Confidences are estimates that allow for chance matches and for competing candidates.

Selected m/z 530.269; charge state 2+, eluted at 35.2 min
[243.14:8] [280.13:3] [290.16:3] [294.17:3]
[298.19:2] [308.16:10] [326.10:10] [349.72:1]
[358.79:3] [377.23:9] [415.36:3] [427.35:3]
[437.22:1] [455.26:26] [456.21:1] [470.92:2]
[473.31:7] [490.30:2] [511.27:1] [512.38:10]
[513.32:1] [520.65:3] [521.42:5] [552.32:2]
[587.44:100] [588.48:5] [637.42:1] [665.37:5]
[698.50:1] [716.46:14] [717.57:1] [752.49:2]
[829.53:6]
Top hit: ETIEPLSDR
Confidence: 99%
Formula: C44H74N12O18 | Calculated monoisotopic mass: 1058.5244 Da | Protein: DNA-directed RNA polymerase subunit beta' (rpoC, A0A1M5ZRN0) | Location: 837-845 | Residues whose order the peaks leave open: E1-T2, P5-L6, D8-R9
Identified fragments:
y2	290.16
y5²⁺	294.17
b3-H2O	326.10
y6²⁺	358.79
y3	377.23
y7²⁺	415.36
b4-H2O	455.26
b4-H2O iso1	456.21
parent-H2O²⁺	521.42
y5	587.44
y5 iso1	588.48
b6-H2O	665.37
y6	716.46
y6 iso1	717.57
b7-H2O	752.49
y7	829.53

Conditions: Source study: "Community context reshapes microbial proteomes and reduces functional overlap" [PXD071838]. The protein sample was treated with trypsin for digestion. The fragmentation method was CID. MS2 resolution: low (0.5 m/z tolerance).